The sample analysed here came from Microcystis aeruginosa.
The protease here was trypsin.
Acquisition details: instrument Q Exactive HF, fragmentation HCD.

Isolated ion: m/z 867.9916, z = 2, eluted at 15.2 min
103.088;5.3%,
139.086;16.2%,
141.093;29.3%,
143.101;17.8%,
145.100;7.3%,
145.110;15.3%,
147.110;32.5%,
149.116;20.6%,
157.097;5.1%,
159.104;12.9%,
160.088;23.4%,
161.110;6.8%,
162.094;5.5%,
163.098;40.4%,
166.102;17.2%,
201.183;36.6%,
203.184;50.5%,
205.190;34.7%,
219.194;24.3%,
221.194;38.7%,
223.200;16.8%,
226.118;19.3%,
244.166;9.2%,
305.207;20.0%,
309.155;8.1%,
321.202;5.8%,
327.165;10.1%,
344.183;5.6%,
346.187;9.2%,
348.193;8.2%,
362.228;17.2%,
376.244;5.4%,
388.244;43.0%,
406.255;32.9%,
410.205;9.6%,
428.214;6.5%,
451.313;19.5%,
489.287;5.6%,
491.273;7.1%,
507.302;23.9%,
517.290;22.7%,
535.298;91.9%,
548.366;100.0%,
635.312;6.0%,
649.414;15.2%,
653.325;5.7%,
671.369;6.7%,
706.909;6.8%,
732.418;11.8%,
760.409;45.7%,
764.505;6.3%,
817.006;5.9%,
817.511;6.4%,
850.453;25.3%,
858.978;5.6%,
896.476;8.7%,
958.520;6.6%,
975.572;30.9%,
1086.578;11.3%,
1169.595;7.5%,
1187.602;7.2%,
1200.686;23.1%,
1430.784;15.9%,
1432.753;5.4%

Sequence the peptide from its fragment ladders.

A neutral mass of 1733.969 Da follows from the precursor at m/z 867.9916 with charge 2+.

The y series is read from the C-terminus and starts from water plus a proton (19.018):
y1 451.313: +432.295 = K(+304.21)
y2 548.366: +97.053 = P
y3 649.414: +101.048 = T
y? 975.572: +326.158 = an unresolved gap
y? 1200.686: +225.114 = maybe P + Q; order not shown
What remains between the final y ion and the whole peptide (MH+)? 534.29 = maybe E + T, after taking off the terminal +304.21; order not shown

The b series goes from the N-terminus, and its starting value is a proton (1.007):
b1 406.255: +405.248 = T with the terminal +304.21
b2 535.298: +129.043 = E
b4 760.409: +225.111 = maybe P + Q; order not shown
b6 958.520: +198.111 = maybe P + T; order not shown
b7 1086.578: +128.058 = Q
Beyond the last b ion, up to the whole peptide (MH+, less water): 630.39 = an unresolved gap

These steps get as far as (+304.21)-TE{225.111}{198.111}QTPK(+304.21), leaving the gaps open.

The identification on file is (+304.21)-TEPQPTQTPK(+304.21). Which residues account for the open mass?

225.111 = PQ (calculated 225.111)
198.111 = PT (calculated 198.100)
The whole peptide comes to 1733.977 Da, against 1733.969 measured.

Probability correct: 99%
Peaks accounted for:
548.366  y2+
535.298  b2+
760.409  b4+
406.255  b1+
975.572  y6+
507.302  a2+
1200.686  y8+
517.290  b2-H2O+
451.313  y1+
649.414  y3+
732.418  a4+
1086.578  b7+
327.165  internal-QPT
309.155  internal-QPT-H2O
1169.595  b8-H2O+
1187.602  b8+
958.520  b6+
428.214  internal-PTQT
653.325  internal-PQPTQT
858.978  precursor-H2O++